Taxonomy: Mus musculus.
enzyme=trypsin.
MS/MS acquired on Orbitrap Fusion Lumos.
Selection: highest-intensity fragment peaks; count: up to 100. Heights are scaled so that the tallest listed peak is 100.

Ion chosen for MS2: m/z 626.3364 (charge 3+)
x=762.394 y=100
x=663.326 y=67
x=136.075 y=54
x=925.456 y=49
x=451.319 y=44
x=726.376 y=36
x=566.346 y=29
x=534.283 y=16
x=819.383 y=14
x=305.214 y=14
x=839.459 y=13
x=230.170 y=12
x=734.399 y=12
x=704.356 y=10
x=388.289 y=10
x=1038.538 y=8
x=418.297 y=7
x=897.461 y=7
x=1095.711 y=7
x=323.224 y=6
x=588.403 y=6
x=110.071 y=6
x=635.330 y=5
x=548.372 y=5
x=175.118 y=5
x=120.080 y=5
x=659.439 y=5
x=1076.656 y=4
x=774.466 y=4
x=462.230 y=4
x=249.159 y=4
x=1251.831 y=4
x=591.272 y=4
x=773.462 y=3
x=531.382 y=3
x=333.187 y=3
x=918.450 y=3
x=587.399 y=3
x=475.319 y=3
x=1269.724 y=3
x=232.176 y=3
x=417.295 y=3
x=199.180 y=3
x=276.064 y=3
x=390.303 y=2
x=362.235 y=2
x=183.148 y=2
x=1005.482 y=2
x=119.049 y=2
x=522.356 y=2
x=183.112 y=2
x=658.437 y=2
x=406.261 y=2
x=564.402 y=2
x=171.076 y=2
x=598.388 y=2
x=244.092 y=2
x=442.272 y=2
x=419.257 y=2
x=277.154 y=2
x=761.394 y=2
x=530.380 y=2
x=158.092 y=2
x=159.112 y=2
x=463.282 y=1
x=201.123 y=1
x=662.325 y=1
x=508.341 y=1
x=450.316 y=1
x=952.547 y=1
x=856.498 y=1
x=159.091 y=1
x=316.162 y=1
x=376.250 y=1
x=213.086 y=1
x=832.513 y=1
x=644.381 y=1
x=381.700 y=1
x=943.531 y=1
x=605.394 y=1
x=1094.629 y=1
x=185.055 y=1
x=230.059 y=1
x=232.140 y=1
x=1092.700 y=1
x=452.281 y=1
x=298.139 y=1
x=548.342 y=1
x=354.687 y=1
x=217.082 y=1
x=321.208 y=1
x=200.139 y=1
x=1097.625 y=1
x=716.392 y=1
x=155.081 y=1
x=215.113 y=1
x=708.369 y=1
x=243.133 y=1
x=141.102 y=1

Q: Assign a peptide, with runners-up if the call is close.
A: (tmtpro)-GGDEVYLLC(cam)DK(tmtpro)
Confidence in the match: 99%

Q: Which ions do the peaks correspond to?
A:
762.394 b5
663.326 b4
136.075 imm(Y)
925.456 b6
451.319 y1
726.376 y3
566.346 y2
534.283 b3
305.214 tag ion
839.459 y4
734.399 a5
1038.538 b7
897.461 a6
635.330 a4
249.159 int. YL-CO
276.064 int. C(cam)D
362.235 b1
419.257 b2
277.154 int. YL
952.547 y5
354.687 y3-H2O++
708.369 y3-H2O
Further peaks fit a co-eluting peptide: (tmtpro)-ILGADTSVDLEETGR/3 at m/z 627.34, with y1 175.118, y2 232.140, y3 333.187, y4 462.230, b2 531.382, b3 588.403, y5 591.272, b4 659.439, y6 704.356, b5 774.466, y7 819.383, y8 918.450, y9 1005.482